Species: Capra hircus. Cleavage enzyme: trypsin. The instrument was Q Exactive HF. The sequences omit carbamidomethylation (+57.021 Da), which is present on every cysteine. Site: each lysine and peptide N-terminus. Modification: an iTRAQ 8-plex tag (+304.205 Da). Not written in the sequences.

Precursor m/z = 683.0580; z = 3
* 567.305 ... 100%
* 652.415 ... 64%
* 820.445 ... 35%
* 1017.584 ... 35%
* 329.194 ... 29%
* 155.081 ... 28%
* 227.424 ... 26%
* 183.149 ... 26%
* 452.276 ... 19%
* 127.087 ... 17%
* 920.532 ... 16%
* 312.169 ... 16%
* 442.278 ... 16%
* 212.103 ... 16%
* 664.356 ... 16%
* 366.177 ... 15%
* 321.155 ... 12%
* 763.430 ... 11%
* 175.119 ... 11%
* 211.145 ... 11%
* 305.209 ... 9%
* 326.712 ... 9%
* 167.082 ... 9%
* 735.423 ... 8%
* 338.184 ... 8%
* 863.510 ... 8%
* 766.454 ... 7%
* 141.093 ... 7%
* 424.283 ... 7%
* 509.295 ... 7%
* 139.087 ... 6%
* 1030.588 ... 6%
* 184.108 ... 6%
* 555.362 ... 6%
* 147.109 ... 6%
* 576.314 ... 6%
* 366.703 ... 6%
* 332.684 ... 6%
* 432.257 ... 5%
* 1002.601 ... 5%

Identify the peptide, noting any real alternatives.
FDPVGPLPGPNPILPGR - almost certain

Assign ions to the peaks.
{"y1": 175.12, "y3": 329.19, "y4": 442.28, "y5": 555.36, "y6": 652.42, "y6^2+": 326.71, "y7": 766.45, "y8": 863.51, "y8^2+": 432.26, "y9": 920.53, "y10": 1017.58, "y10^2+": 509.30, "b1": 452.28, "b2": 567.31, "b3": 664.36, "b4": 763.43, "b5": 820.45, "b7": 1030.59, "y3-NH3": 312.17, "a1": 424.28, "int(GP-CO)": 127.09, "int(GP)": 155.08, "int(PL-CO)": 183.15, "int(PN-CO)": 184.11, "int(PL)": 211.15, "int(PN)": 212.10, "int(PGPN)": 366.18, "int(PLPGPN)": 576.31}

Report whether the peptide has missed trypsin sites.
Missed cleavages: none.

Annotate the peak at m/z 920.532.
That peak, m/z 920.532, is y9: the last 9 residues (GPNPILPGR), charge 1+.